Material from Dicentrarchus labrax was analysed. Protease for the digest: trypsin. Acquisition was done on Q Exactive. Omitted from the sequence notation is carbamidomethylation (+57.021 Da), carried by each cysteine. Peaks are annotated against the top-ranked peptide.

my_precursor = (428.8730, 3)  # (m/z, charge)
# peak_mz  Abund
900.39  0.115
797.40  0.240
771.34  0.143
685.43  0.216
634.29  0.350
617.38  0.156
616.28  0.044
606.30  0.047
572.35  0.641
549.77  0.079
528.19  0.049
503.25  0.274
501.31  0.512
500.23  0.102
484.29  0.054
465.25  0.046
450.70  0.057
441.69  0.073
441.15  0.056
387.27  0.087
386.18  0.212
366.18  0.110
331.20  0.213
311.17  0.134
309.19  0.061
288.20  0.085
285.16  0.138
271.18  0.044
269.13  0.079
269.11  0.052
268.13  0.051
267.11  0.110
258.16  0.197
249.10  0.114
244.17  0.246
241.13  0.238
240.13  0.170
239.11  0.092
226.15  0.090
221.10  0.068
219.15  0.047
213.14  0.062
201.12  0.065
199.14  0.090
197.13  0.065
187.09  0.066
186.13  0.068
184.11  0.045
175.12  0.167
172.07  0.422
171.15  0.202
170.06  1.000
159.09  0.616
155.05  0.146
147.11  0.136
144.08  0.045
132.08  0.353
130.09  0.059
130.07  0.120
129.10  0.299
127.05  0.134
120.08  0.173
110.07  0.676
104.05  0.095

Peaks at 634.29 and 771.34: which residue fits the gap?
The difference is 137.05, which corresponds to histidine (H), residue mass 137.06.

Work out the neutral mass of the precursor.
1283.597 Da, calculated as (m/z − 1.00728) × 3.

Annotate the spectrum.
y1 +K at 147.11 | y2 +P at 244.17 | y3 +S at 331.20 | y5 +GD at 503.25 | y6 +M at 634.29 | y7 +H at 771.34 | y7²⁺ at 386.18 | y8 +E at 900.39 | y8²⁺ at 450.70 | y9²⁺ +V at 500.23 | y10²⁺ +V at 549.77 | y1-H2O at 129.10 | y1-NH3 at 130.09 | y2-H2O at 226.15 | y6-H2O at 616.28 | y8-H2O²⁺ at 441.69 | a2 at 258.16 | int VEH at 366.18 | int HMGD at 441.15 | int VVEH at 465.25 | Imm-M at 104.05 | Imm-H at 110.07 | Imm-W at 159.09

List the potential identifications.
WVVEHMGDSPK [very high, 99%]

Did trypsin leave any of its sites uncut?
No missed sites.

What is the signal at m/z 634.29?
Identity of m/z 634.29: y6 - the last 6 residues (MGDSPK), charge 1+.